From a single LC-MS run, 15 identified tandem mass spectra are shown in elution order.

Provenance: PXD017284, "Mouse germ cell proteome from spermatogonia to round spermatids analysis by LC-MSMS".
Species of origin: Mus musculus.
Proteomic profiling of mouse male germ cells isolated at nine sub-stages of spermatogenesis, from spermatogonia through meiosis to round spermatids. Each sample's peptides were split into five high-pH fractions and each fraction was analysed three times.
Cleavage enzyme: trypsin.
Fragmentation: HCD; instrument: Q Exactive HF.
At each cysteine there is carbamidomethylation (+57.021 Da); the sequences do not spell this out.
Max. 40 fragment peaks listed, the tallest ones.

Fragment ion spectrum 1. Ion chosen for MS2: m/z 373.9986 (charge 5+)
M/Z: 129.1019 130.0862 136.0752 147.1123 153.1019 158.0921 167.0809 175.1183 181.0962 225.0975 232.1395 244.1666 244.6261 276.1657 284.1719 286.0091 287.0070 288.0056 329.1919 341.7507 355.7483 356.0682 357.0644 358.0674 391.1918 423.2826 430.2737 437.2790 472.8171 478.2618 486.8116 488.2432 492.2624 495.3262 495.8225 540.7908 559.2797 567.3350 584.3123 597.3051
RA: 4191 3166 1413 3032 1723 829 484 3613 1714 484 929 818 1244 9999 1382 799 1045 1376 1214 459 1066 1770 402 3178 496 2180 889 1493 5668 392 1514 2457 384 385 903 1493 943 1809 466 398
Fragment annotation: 158.09 (y1-NH3), 175.12 (y1), 244.63 (y4++), 276.17 (y2), 391.19 (y3), 488.24 (y4), 559.28 (y5)
Best candidate: VPPSHTVRPAHQAPDTR [0.90]
Error: -4.8 ppm
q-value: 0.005
Protein: Abscission/NoCut checkpoint regulator (Zfyve19, Q9DAZ9)
Species: Mus musculus
Neutral mass: 1864.957 Da

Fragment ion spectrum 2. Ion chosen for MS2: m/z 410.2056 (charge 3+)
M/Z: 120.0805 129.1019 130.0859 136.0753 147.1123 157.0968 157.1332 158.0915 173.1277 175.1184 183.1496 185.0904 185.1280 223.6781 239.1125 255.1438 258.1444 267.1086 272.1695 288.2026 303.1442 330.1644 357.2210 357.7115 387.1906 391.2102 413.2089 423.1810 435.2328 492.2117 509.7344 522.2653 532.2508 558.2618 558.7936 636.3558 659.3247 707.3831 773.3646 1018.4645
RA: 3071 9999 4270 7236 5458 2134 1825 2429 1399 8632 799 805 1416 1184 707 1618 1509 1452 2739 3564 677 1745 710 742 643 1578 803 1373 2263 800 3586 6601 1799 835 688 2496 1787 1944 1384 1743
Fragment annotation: 136.08 (imm Y), 157.10 (int. PS-CO), 158.09 (y1-NH3), 175.12 (y1), 183.15 (a2), 185.09 (int. PS), 255.14 (y2-NH3), 272.17 (y2), 330.16 (y5++), 387.19 (y6++), 435.23 (y3), 509.73 (y9++), 522.27 (y4), 558.26 (y10++), 659.32 (y5), 773.36 (y6), 1018.46 (y9)
Best candidate: LPSGTNHSYPR [0.99]
Error: -3.8 ppm
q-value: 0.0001
Protein: Lysine-rich coiled-coil protein 1 (Krcc1, Q99JT5)
Species: Mus musculus
Neutral mass: 1227.595 Da

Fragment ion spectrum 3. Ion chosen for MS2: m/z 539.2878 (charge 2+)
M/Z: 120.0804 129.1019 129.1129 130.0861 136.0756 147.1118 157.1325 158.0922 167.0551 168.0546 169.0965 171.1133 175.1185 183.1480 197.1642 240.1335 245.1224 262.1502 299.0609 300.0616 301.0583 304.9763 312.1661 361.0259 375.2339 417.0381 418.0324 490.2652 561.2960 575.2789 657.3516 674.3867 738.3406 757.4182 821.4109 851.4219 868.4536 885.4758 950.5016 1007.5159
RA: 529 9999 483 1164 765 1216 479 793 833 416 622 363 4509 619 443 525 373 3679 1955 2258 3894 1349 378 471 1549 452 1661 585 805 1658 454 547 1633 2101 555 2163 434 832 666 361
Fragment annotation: 129.11 (imm R), 158.09 (y1-NH3), 175.12 (y1), 240.13 (b2-NH3), 245.12 (y2-NH3), 262.15 (y2), 375.23 (y3), 490.27 (y4), 561.30 (y5), 657.35 (y6-NH3), 674.39 (y6), 757.42 (y7-CH4SO), 821.41 (y7), 885.48 (y8-CH4SO)
Best candidate: KQM(+15.99)LADISR [0.99]
Error: -3.5 ppm
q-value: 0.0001
Protein: OTU domain-containing protein 6A (Otud6a, Q6IE21)
Species: Mus musculus
Neutral mass: 1076.561 Da

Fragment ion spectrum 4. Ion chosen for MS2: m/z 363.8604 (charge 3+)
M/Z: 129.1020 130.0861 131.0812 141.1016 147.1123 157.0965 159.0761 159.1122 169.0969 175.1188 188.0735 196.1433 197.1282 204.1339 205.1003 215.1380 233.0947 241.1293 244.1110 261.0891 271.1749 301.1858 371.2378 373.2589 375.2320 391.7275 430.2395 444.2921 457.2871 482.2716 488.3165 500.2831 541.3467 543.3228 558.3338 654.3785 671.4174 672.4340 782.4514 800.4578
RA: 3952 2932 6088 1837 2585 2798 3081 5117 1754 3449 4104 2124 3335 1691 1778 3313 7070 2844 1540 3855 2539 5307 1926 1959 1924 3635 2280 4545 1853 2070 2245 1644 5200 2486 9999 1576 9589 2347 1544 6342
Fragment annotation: 129.10 (y1-H2O), 130.09 (y1-NH3), 131.08 (a2), 147.11 (y1), 159.08 (b2), 197.13 (int. LT-H2O), 204.13 (y2), 205.10 (int. TM-CO), 215.14 (int. LT), 233.09 (int. TM), 261.09 (int. ME), 301.19 (y3), 371.24 (int. LTR), 391.73 (y7-H2O++), 457.29 (y4), 500.28 (int. ELTR), 558.33 (y5), 671.42 (y6), 782.45 (y7-H2O), 800.46 (y7)
Best candidate: GTMELTRPGK [0.99]
Error: -5.0 ppm
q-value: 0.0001
Protein: Protein arginine N-methyltransferase 7 (Prmt7, Q922X9)
Species: Mus musculus
Neutral mass: 1088.559 Da

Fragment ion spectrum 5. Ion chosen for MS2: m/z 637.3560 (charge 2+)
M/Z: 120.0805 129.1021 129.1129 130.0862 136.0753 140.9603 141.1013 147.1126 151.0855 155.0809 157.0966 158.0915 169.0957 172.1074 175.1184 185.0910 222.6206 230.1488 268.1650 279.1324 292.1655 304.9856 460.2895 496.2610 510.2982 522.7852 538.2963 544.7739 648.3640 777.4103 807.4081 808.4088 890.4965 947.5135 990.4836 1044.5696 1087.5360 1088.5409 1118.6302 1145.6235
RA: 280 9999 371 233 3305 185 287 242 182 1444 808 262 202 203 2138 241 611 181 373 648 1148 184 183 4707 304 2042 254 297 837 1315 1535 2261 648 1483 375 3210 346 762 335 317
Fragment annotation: 129.11 (imm R), 158.09 (y1-NH3), 175.12 (y1), 230.15 (b2), 268.17 (int. PGL), 460.29 (y4), 522.79 (y10++), 648.36 (y6), 777.41 (y7), 890.50 (y8), 947.51 (y9), 1044.57 (y10), 1145.62 (y11)
Best candidate: KTPGLESTATIR [0.99]
Error: -5.0 ppm
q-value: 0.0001
Neutral mass: 1272.697 Da

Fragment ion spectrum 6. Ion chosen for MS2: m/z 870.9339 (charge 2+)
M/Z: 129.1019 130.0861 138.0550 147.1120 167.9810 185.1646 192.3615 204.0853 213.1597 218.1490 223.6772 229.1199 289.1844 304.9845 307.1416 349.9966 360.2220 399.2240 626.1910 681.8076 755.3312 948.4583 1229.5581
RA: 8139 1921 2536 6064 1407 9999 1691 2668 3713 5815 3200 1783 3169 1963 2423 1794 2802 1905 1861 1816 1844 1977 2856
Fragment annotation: 129.10 (y1-H2O), 130.09 (y1-NH3), 147.11 (y1), 185.16 (a2), 213.16 (b2), 218.15 (y2), 289.18 (y3), 360.22 (y4), 399.22 (b4), 948.46 (y9), 1229.56 (y12)
Best candidate: LVEGLSGHNCSQVAAAK [0.99]
Error: -5.3 ppm
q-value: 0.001
Protein: Inhibitor of Bruton tyrosine kinase (Ibtk, Q6ZPR6)
Species: Mus musculus
Neutral mass: 1739.853 Da

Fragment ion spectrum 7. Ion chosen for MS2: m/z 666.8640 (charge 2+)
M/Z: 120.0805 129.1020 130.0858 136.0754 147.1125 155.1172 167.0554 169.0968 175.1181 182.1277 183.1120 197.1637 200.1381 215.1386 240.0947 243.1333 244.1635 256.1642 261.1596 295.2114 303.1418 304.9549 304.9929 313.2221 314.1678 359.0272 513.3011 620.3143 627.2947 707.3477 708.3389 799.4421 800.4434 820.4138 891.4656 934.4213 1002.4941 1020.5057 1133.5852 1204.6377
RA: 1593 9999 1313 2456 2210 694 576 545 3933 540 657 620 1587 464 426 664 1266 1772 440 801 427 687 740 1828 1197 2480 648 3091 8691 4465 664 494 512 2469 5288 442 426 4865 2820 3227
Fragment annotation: 136.08 (imm Y), 175.12 (y1), 182.13 (b2-H2O), 183.11 (b2-NH3), 200.14 (b2), 215.14 (int. IE-CO), 243.13 (int. IE), 295.21 (b3-H2O), 313.22 (b3), 314.17 (int. AIE), 513.30 (b5), 620.31 (y5), 707.35 (y6), 891.47 (y8), 1002.49 (y9-H2O), 1020.51 (y9), 1133.59 (y10), 1204.64 (y11)
Best candidate: KAIEAISPGQYR [0.99]
Error: -4.7 ppm
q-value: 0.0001
Protein: Copper-transporting ATPase 1 (Atp7a, Q64430)
Species: Mus musculus
Neutral mass: 1331.713 Da

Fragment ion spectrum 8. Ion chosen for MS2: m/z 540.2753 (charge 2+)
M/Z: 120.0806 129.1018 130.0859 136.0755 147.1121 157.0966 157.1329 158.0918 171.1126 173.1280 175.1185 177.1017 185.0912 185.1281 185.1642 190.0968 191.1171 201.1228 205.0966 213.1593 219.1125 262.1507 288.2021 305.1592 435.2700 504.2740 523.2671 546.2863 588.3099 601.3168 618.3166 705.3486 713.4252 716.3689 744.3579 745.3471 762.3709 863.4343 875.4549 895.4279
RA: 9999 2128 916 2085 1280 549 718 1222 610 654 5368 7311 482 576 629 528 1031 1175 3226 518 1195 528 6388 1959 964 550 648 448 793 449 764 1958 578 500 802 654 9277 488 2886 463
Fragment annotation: 120.08 (imm F), 158.09 (y1-NH3), 171.11 (int. LG), 175.12 (y1), 177.10 (a2), 205.10 (b2), 288.20 (y2), 504.27 (y4), 618.32 (y5), 705.35 (y6), 744.36 (y7-H2O), 745.35 (y7-NH3), 762.37 (y7), 875.45 (y8)
Best candidate: GFLGSNTDLR [0.99]
Error: -4.3 ppm
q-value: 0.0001
Protein: Uncharacterized protein CXorf38 homolog (Q8C5K5)
Species: Mus musculus
Neutral mass: 1078.536 Da

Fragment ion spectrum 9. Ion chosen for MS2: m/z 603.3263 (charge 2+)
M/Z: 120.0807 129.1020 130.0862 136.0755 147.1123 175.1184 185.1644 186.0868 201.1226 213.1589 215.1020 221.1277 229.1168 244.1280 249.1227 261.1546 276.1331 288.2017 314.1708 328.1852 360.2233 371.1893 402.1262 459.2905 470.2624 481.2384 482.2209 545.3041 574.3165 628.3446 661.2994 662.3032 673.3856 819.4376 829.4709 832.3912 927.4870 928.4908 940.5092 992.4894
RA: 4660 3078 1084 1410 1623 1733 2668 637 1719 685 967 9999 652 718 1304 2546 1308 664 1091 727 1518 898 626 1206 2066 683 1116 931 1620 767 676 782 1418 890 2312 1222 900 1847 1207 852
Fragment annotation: 120.08 (imm F), 129.10 (y1-H2O), 130.09 (y1-NH3), 147.11 (y1), 186.09 (int. QG), 215.10 (int. VD), 221.13 (a2), 244.13 (y2-NH3), 249.12 (b2), 261.15 (y2), 276.13 (int. FQ), 314.17 (int. VVD), 360.22 (y3), 371.19 (int. GVVD), 459.29 (y4), 470.26 (y9-H2O++), 574.32 (y5), 673.39 (y6), 829.47 (y8), 927.49 (b9-H2O), 940.51 (y9-NH3)
Best candidate: TFQGVVDVVNK [0.99]
Error: -5.9 ppm
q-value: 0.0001
Protein: Ribosome-releasing factor 2, mitochondrial (Gfm2, Q8R2Q4)
Species: Mus musculus
Neutral mass: 1204.638 Da

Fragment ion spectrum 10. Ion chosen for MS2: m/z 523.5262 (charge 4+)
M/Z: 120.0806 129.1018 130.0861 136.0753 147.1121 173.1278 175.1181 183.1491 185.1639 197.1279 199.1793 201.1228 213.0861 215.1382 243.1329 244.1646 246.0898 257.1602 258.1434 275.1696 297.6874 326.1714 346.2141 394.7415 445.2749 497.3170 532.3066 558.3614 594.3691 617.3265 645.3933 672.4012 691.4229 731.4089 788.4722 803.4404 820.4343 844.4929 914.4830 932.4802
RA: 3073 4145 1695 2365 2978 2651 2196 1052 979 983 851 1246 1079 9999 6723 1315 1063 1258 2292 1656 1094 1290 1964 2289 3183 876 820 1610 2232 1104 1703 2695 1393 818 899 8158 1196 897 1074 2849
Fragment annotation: 136.08 (imm Y), 175.12 (y1), 297.69 (y5++), 346.21 (y6++), 394.74 (y7++), 497.32 (y4), 594.37 (y5), 617.33 (b5), 691.42 (y6), 788.47 (y7)
Best candidate: KYPLDPDTELMPPPPPKR [0.90]
Error: -5.4 ppm
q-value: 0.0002
Protein: mRNA-capping enzyme (Rngtt, O55236)
Species: Mus musculus
Neutral mass: 2090.076 Da

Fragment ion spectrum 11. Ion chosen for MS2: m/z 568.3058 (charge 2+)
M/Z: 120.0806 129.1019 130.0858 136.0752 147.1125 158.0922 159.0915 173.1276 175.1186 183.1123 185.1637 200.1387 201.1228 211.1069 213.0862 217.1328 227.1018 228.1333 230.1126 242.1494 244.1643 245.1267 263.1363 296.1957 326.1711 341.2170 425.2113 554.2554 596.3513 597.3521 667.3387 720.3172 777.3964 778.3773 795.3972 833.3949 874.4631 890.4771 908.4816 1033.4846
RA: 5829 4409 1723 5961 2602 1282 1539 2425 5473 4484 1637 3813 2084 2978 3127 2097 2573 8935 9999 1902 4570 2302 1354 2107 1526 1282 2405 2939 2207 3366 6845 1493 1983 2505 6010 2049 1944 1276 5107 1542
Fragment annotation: 136.08 (imm Y), 158.09 (y1-NH3), 175.12 (y1), 200.14 (a2), 211.11 (b2-NH3), 228.13 (b2), 242.15 (int. IQ), 245.13 (y2-NH3), 341.22 (b3), 425.21 (y3), 554.26 (y4), 667.34 (y5), 778.38 (y6-NH3), 795.40 (y6), 874.46 (b7), 890.48 (y7-H2O), 908.48 (y7)
Best candidate: LNIQLEYSR [0.99]
Error: -5.5 ppm
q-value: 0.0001
Protein: Structural maintenance of chromosomes protein 1B (Smc1b, Q920F6)
Species: Mus musculus
Neutral mass: 1134.597 Da

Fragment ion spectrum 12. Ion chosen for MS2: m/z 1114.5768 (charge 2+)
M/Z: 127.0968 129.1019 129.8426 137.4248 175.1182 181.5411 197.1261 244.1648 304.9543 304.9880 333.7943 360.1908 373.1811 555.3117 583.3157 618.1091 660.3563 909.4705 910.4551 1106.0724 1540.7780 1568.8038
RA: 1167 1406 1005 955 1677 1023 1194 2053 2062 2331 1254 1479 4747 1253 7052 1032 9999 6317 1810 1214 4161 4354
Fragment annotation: 129.10 (y1-H2O), 373.18 (b3), 583.32 (b5), 660.36 (y6), 909.47 (b8), 910.46 (y8), 1106.07 (precursor-NH3++), 1568.80 (b14)
Best candidate: TRDPIPTQPALQSYPSSLEK [0.90]
Error: -4.2 ppm
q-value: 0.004
Protein: E3 ubiquitin-protein ligase RNF31 (Rnf31, Q924T7)
Species: Mus musculus
Neutral mass: 2227.139 Da

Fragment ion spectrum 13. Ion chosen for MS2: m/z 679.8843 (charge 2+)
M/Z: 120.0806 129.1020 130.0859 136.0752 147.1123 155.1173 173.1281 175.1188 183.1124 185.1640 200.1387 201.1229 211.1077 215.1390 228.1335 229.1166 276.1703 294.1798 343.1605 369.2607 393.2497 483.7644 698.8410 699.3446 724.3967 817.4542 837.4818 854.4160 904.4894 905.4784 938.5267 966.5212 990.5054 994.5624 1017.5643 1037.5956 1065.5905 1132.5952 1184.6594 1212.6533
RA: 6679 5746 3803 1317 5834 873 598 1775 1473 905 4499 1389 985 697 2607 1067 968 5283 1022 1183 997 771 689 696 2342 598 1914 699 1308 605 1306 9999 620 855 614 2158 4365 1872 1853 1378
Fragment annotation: 120.08 (imm F), 129.10 (y1-H2O), 130.09 (y1-NH3), 147.11 (y1), 185.16 (a2), 201.12 (int. EV-CO), 211.11 (int. EV-H2O), 229.12 (int. EV), 276.17 (y2-H2O), 294.18 (y2), 369.26 (b3), 393.25 (y3), 483.76 (b8++), 724.40 (b6), 837.48 (b7), 938.53 (a8), 966.52 (b8), 990.51 (y8), 1037.60 (a9), 1065.59 (b9), 1184.66 (a10), 1212.65 (b10)
Best candidate: VLRPEELEVFK [0.99]
Error: -4.8 ppm
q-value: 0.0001
Protein: Bifunctional methylenetetrahydrofolate dehydrogenase/cyclohydrolase, mitochondrial (Mthfd2, P18155)
Species: Mus musculus
Neutral mass: 1357.754 Da
Likely co-fragmented peptide: NLDLSWNELKK, 2+, precursor 680.36. Ions: 228.13 (b2), 343.16 (b3), 817.45 (y6), 904.49 (y7), 1017.56 (y8), 1132.60 (y9)

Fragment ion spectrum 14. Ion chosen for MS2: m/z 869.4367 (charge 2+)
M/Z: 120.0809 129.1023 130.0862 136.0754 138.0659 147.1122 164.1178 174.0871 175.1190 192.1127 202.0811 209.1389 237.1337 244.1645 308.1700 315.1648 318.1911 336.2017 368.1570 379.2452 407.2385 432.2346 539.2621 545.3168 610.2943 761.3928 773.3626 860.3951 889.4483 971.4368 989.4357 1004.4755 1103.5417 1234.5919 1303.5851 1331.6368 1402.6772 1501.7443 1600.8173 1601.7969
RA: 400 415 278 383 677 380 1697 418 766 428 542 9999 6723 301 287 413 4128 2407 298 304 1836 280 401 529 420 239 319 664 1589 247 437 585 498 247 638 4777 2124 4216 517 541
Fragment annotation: 175.12 (y1), 209.14 (a2), 237.13 (b2), 318.19 (b3-H2O), 336.20 (b3), 379.25 (a4), 407.24 (b4), 432.23 (y3), 545.32 (y4), 761.39 (y6), 889.45 (y7), 1004.48 (y8), 1103.54 (y9), 1234.59 (y10), 1331.64 (y11), 1402.68 (y12), 1501.74 (y13), 1600.82 (y14)
Best candidate: HVVAPMVDQSELAWR [0.99]
Error: -4.6 ppm
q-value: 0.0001
Protein: tRNA-dihydrouridine(16/17) synthase [NAD(P)(+)]-like (Dus1l, Q8C2P3)
Species: Mus musculus
Neutral mass: 1736.859 Da

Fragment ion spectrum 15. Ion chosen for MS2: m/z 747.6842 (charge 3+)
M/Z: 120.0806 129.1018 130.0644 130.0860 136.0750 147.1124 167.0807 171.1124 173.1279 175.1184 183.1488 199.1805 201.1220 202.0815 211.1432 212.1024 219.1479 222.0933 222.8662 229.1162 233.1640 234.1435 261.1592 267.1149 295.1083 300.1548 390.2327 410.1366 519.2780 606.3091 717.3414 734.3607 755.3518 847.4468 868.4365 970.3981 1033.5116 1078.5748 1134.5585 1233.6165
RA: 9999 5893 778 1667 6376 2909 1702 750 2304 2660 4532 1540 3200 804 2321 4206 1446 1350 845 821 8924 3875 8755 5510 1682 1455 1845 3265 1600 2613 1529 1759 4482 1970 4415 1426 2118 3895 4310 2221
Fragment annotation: 129.10 (y1-H2O), 130.09 (y1-NH3), 136.08 (imm Y), 147.11 (y1), 234.14 (y2), 267.11 (a2), 295.11 (b2), 390.23 (y4), 410.14 (b3), 755.35 (y7), 868.44 (y8), 1078.57 (y10)
Best candidate: MYDLNSNNPNPIISYDGVSK [0.90]
Error: -5.0 ppm
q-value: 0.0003
Protein: Target of rapamycin complex subunit LST8 (Mlst8, Q9DCJ1)
Species: Mus musculus
Neutral mass: 2240.031 Da